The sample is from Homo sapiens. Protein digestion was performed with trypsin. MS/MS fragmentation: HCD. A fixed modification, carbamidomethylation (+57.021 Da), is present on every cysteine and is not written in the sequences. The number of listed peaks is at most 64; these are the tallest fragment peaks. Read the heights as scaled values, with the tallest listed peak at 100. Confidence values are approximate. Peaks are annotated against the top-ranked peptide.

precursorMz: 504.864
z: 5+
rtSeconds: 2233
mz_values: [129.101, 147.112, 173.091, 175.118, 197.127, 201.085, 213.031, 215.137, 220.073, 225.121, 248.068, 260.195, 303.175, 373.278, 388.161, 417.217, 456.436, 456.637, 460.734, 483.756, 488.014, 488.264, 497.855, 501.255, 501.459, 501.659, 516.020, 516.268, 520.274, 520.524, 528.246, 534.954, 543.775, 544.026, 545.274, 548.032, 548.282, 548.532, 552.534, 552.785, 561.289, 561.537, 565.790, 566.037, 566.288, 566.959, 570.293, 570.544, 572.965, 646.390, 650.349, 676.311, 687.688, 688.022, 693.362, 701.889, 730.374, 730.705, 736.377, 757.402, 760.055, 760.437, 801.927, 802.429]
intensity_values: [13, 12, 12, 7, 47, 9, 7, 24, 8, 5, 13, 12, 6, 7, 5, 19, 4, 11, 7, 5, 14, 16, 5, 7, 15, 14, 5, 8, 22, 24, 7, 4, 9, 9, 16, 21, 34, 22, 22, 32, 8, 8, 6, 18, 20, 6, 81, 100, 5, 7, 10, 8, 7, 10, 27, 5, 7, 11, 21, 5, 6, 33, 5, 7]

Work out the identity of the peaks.
m/z 175.118: y1+
m/z 303.175: y2+
m/z 417.217: y3+
m/z 545.274: y4+
m/z 676.311: y5+
m/z 650.349: y15+++
m/z 693.362: y16+++
m/z 736.377: y17+++
m/z 760.055: y18+++
m/z 456.436: y18^5
m/z 572.965: b14+++
m/z 528.246: y4-NH3+
m/z 225.121: b2-H2O+
m/z 215.137: a2+
m/z 501.255: prec-H2O^5
m/z 501.459: prec-NH3^5
m/z 456.637: y18^5 isotope
m/z 501.659: prec-NH3^5 isotope

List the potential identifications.
ELAEEKREGYERLLKMQNQR
Posterior probability: 99%